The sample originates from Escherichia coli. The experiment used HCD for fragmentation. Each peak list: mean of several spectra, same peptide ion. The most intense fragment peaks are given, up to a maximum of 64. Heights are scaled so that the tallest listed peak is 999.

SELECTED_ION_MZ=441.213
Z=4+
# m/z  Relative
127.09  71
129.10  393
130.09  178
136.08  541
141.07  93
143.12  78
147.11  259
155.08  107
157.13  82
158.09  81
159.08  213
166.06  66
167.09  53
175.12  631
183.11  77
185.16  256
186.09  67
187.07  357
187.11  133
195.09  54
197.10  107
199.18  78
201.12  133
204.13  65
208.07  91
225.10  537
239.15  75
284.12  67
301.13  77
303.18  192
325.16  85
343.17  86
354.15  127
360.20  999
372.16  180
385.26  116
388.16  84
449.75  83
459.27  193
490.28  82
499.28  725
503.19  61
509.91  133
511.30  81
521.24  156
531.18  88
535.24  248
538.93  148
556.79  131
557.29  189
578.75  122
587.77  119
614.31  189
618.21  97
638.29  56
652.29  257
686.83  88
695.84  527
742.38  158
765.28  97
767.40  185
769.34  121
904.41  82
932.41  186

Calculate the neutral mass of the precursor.
1760.823 Da, where the mass equals 4 times (m/z − 1.00728).

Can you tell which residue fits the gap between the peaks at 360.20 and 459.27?
Gap 99.07: valine (V), residue mass 99.07.

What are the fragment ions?
175.12 (y1 +R), 303.18 (y2 +Q), 360.20 (y3 +G), 459.27 (y4 +V), 742.38 (y7 +PGE), 449.75 (y8++ +R), 499.28 (y9++ +V), 556.79 (y10++ +D), 614.31 (y11++ +D), 695.84 (y12++ +Y), 509.91 (y13+++ +H), 538.93 (y14+++ +S), 372.16 (b3 +FSH), 765.28 (b6 +YDD), 587.77 (b10++), 652.29 (b11++ +E), 158.09 (y1-NH3), 343.17 (y3-NH3), 490.28 (y9-H2O++), 686.83 (y12-H2O++), 354.15 (b3-H2O), 127.09 (internal PG-CO), 155.08 (internal PG), 159.08 (internal GE-CO), 186.09 (internal GQ), 187.07 (internal GE), 197.10 (internal SH-CO), 225.10 (internal SH), 284.12 (internal PGE), 301.13 (internal HY), 388.16 (internal SHY), 503.19 (internal SHYD), 531.18 (internal HYDD), 136.08 (Y immonium)

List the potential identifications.
FSHYDDVRPGEVGQR (99%)

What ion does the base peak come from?
m/z 360.20 is y3: the last 3 residues (GQR), charge 1+.

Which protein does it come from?
Large ribosomal subunit assembly factor BipA (bipA, P0DTT0), residues 469 to 483.

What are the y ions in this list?
y1, y2, y3, y4, y7, y8, y9, y10, y11, y12, y13 and y14.